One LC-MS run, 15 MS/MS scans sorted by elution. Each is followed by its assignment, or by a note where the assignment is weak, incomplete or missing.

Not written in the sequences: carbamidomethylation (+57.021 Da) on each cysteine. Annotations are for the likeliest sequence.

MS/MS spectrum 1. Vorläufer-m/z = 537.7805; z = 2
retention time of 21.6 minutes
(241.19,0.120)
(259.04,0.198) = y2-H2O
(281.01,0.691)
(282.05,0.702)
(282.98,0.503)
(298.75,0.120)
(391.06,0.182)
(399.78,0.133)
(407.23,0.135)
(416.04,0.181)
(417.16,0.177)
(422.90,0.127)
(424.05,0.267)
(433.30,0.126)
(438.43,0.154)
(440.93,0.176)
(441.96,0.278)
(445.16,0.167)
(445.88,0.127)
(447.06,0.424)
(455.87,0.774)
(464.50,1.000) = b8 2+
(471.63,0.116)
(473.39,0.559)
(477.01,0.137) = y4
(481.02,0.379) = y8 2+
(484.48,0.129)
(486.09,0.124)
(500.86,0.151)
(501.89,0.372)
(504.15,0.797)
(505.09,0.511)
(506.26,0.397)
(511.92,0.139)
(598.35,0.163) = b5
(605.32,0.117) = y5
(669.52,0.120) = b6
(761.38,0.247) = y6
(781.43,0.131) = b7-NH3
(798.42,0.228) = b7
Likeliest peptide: NAKRKAEEE
Posterior probability: 0.99
Mods: none
Calculated mass: 1073.5465 Da
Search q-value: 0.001
Stretches of unproven order: A2-K3

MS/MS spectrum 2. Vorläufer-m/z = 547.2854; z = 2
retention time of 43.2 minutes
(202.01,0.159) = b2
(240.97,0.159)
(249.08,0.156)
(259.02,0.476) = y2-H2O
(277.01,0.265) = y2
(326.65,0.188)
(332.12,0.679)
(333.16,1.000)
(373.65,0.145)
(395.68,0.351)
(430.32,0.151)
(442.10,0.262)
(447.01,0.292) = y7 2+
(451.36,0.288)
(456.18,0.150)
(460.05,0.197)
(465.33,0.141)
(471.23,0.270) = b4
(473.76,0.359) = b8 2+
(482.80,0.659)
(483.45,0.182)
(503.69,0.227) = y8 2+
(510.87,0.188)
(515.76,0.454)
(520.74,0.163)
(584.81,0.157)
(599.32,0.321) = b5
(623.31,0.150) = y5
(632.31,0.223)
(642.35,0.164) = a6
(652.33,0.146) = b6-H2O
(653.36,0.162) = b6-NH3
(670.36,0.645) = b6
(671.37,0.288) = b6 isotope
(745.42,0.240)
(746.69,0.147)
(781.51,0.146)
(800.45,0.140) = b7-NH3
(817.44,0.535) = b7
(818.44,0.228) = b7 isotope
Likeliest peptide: SNLRKAFEE
Posterior probability: 0.99
Mods: none
Calculated mass: 1092.5564 Da
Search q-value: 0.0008
Stretches of unproven order: L3-R4

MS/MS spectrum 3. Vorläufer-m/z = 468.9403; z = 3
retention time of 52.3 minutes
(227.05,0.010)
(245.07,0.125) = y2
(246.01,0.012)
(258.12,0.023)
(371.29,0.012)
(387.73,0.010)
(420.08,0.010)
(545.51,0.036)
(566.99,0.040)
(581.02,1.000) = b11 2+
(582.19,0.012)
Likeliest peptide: GHLRVLRGSLAPE
Posterior probability: 0.60

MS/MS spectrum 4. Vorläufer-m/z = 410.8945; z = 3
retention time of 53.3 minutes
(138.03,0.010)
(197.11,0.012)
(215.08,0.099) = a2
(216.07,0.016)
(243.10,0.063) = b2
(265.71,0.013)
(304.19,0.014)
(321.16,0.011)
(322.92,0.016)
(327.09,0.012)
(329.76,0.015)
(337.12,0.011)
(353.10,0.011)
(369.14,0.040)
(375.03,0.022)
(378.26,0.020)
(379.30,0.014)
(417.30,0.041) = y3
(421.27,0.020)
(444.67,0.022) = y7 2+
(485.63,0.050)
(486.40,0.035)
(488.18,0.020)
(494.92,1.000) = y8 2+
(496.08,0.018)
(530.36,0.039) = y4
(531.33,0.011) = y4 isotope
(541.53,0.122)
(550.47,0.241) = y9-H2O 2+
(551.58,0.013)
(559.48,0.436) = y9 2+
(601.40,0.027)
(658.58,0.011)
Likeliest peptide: LETNDKLLRE
Posterior probability: 0.99
Mods: none
Calculated mass: 1229.6616 Da
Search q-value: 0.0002
Stretches of unproven order: N4-K6, L8-E10

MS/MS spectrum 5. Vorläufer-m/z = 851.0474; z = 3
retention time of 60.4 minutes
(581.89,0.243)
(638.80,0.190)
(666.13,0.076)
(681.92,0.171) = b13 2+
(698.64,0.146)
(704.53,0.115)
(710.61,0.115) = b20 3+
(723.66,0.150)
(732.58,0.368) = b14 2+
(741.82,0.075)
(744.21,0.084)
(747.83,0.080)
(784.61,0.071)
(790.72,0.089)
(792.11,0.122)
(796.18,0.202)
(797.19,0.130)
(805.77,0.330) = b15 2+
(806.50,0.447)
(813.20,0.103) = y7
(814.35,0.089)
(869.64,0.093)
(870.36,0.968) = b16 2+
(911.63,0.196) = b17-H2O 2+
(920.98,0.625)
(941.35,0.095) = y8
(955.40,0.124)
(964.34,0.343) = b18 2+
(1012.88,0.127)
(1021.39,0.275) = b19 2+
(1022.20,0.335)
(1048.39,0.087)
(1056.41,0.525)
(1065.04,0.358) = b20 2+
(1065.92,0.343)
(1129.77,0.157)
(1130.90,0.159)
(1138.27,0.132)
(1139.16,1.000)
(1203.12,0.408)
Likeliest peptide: SRIGSSSTRNDNSTFQTSDSFQE
Posterior probability: 0.90
Mods: none
Calculated mass: 2550.1219 Da
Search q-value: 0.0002
Stretches of unproven order: S1-S13, T17-S18, F21-E23

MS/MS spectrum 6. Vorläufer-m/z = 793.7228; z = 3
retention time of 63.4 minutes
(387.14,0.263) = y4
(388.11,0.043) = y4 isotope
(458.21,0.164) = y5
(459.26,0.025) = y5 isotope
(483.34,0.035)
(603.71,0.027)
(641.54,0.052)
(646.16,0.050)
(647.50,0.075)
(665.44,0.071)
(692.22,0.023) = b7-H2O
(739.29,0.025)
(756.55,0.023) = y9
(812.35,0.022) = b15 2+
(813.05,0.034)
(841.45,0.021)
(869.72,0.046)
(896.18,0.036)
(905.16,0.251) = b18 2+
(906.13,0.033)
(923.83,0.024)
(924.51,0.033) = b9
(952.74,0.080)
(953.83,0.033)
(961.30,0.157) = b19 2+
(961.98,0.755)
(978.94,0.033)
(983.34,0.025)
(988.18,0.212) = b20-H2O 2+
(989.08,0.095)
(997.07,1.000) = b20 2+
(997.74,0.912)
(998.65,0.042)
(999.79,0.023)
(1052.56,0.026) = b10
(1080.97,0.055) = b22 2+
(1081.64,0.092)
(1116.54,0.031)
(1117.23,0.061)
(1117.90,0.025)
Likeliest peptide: EHQGGSNTLQQTKDVGGAIAPAAE
Posterior probability: 0.90
Mods: none
Calculated mass: 2378.1462 Da
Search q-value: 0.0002
Stretches of unproven order: E1-L9, Q11-V15, G16-A18, P21-A22, A23-E24

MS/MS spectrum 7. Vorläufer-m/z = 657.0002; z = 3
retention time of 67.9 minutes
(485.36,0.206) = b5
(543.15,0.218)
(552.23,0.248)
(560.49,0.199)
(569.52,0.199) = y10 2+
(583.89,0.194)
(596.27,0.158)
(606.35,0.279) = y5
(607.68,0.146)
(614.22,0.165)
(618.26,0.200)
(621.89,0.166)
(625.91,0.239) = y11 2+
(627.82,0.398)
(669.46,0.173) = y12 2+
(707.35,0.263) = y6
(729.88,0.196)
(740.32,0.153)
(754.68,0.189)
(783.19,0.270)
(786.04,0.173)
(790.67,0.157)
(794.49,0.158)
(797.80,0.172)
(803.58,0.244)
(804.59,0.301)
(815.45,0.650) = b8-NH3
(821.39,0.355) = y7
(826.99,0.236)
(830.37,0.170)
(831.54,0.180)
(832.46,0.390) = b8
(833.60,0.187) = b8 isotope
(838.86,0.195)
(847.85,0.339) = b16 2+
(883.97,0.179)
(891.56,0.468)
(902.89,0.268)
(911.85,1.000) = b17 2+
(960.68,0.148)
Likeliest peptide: GKVSIFSIQSTNTDKSQE
Posterior probability: 0.99
Mods: none
Calculated mass: 1967.9800 Da
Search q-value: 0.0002
Stretches of unproven order: G1-I5, Q9-T11, D14-S16

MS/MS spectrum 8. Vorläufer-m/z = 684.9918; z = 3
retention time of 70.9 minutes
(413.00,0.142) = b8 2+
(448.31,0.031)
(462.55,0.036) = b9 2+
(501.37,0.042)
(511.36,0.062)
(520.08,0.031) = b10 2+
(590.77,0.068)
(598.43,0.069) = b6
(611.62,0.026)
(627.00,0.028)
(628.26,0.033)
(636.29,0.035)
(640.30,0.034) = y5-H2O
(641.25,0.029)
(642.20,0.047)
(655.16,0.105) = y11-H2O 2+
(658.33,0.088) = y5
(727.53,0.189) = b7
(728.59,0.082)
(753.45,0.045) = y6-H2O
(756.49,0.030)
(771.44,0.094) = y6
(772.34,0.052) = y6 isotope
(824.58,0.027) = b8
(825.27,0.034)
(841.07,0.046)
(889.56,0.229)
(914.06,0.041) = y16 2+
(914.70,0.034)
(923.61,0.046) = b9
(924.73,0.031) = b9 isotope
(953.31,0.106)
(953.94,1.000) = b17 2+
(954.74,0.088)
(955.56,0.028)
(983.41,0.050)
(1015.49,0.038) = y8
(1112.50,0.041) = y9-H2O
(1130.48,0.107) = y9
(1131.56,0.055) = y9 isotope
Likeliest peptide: IIKGVSEPVDDELDHEEE
Posterior probability: 0.99
Mods: none
Calculated mass: 2051.9535 Da
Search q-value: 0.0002
Stretches of unproven order: K3-S6, D11-E12, D14-E17

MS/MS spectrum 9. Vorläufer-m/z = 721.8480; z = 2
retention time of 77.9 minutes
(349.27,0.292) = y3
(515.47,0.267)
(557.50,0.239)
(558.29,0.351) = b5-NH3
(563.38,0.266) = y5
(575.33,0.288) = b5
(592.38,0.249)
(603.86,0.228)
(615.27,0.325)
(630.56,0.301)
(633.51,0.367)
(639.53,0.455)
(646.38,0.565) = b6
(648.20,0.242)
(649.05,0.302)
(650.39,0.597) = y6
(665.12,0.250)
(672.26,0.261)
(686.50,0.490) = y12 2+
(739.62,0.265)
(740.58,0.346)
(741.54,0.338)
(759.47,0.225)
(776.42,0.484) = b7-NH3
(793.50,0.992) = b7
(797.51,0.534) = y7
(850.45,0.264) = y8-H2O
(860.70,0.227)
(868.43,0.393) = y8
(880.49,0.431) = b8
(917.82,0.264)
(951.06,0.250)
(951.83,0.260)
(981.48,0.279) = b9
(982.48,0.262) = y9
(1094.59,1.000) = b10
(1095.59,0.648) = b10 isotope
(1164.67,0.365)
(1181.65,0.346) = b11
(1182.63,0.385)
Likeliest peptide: AKNFNAFSTLSNE
Posterior probability: 0.99
Mods: none
Calculated mass: 1441.6838 Da
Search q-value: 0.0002
Stretches of unproven order: K2-F4, N12-E13

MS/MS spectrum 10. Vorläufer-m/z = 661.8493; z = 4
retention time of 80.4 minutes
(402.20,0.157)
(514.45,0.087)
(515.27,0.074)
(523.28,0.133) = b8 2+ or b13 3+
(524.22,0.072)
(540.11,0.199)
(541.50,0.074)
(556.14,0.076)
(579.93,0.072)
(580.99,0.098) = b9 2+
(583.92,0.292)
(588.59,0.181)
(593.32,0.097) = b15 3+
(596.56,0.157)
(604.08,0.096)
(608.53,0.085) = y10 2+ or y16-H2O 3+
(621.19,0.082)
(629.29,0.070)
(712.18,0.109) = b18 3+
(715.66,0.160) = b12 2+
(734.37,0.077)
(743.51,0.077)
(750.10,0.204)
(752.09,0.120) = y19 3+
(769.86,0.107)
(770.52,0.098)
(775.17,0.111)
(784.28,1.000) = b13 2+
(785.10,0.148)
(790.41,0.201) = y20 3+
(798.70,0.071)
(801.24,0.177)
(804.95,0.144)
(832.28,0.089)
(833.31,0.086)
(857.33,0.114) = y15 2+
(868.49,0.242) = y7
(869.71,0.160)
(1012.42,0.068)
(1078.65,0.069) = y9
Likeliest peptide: FEDQRQKLDAVVHPITQKLYSE
Posterior probability: 0.99
Mods: none
Calculated mass: 2643.3657 Da
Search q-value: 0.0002
Stretches of unproven order: F1-E2, Q4-K7, L8-D9, A10-V12, P14-I15, T16-K18, L19-E22

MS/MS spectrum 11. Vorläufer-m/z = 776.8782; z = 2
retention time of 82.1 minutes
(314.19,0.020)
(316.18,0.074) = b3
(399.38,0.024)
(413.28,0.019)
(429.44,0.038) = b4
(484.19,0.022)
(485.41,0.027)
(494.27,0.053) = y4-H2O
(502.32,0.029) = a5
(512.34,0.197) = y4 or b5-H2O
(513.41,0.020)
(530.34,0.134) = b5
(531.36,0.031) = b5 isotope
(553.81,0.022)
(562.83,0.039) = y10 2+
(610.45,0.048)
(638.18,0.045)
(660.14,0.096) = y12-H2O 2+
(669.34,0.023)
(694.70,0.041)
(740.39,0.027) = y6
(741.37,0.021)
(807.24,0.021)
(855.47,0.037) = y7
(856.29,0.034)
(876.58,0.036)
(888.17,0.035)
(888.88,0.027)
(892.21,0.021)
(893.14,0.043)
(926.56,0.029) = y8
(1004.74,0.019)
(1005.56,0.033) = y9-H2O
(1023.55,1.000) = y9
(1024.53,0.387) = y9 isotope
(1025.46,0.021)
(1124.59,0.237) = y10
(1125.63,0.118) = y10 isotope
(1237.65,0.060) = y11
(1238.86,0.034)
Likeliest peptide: SEVLTPADDINHIE
Posterior probability: 0.99
Mods: none
Calculated mass: 1551.7417 Da
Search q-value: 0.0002
Stretches of unproven order: S1-V3, D9-E14

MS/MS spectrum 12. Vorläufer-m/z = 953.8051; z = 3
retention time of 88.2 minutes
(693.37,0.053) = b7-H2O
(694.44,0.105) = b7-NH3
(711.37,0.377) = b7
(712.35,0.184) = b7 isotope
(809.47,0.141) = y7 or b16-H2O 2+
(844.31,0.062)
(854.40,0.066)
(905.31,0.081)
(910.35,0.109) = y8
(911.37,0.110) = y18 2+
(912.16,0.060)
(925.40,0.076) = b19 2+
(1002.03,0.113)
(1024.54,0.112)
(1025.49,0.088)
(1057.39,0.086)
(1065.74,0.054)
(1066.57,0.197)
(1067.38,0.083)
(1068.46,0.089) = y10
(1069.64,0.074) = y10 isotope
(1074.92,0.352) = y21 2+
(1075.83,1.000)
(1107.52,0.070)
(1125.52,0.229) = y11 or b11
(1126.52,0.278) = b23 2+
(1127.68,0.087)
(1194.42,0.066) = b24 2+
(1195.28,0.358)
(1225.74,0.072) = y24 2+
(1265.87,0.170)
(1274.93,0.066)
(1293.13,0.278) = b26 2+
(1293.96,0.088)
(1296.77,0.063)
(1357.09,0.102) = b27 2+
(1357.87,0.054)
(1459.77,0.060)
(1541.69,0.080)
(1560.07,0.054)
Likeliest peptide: VNVPSTIPTESENPVAVGGTTAEHPVQE
Posterior probability: 0.90
Mods: none
Calculated mass: 2858.3934 Da
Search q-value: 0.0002
Stretches of unproven order: V1-P4, S5-I7, P8-E10, S11-G18, T21-E23, P25-V26

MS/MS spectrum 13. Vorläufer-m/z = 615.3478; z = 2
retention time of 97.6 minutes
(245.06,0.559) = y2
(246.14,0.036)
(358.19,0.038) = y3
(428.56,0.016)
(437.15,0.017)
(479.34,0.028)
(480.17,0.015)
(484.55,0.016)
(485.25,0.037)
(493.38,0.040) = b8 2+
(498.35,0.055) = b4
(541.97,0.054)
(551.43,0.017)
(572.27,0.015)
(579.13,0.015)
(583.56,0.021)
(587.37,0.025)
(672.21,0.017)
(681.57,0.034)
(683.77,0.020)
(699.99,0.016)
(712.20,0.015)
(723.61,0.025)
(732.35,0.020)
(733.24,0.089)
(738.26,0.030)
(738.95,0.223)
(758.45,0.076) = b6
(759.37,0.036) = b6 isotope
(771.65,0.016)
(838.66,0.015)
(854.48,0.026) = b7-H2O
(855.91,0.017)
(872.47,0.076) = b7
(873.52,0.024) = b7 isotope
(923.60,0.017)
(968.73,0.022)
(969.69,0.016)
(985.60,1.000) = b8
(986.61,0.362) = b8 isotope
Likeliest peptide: VLERIFNIPE
Posterior probability: 0.99
Mods: none
Calculated mass: 1228.6816 Da
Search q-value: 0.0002
Stretches of unproven order: V1-R4, I5-F6, P9-E10

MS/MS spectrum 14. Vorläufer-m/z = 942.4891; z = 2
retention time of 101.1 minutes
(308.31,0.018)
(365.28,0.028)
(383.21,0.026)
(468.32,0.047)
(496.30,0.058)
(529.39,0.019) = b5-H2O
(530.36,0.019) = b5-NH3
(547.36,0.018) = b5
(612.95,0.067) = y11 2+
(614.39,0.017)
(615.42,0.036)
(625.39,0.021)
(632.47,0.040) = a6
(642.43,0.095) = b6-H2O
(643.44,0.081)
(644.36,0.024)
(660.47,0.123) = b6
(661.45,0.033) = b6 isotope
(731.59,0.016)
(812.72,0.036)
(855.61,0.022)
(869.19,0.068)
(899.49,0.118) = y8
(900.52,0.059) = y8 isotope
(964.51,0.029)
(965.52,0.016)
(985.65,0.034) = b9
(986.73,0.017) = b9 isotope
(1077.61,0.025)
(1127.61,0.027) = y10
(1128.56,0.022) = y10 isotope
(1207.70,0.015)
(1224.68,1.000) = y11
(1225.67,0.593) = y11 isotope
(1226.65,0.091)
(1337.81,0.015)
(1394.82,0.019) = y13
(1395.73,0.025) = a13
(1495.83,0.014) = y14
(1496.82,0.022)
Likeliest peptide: FQLTGIPPMPRGQAELE
Posterior probability: 0.99
Mods: none
Calculated mass: 1882.9611 Da
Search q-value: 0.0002
Stretches of unproven order: F1-L3, P8-M9, P10-E17

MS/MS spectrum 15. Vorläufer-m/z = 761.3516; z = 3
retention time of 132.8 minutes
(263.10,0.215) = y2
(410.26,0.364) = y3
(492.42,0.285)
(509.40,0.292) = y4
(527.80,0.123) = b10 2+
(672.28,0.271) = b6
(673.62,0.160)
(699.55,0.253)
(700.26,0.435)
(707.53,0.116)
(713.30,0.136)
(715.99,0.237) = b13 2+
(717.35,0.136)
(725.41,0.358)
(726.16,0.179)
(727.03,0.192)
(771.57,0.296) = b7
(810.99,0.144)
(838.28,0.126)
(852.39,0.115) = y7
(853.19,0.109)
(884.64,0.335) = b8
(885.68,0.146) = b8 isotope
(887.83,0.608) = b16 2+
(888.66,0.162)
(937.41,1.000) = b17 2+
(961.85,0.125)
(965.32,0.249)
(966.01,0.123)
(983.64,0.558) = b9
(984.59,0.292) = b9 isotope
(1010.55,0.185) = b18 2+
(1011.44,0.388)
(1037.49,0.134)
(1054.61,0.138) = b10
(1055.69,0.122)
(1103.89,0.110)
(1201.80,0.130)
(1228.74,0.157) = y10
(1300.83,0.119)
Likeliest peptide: SQEDLVVLVADNFDDIVM[+15.9949]DE
Posterior probability: 0.90
Mods: oxidation on M18
Calculated mass: 2281.0308 Da
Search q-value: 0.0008
Stretches of unproven order: S1-V6, D11-F13, D14-I16, D19-E20

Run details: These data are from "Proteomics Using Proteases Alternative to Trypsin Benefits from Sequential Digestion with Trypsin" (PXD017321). The sample was sourced from Schizosaccharomyces pombe OY26. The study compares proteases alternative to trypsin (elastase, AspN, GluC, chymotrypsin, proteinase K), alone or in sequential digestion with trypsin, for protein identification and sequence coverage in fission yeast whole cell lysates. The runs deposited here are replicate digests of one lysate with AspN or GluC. Enzyme: Glu-C. The instrument was LTQ Orbitrap Elite, and the fragmentation method was CID. Fragment m/z values are accurate only to about 0.5.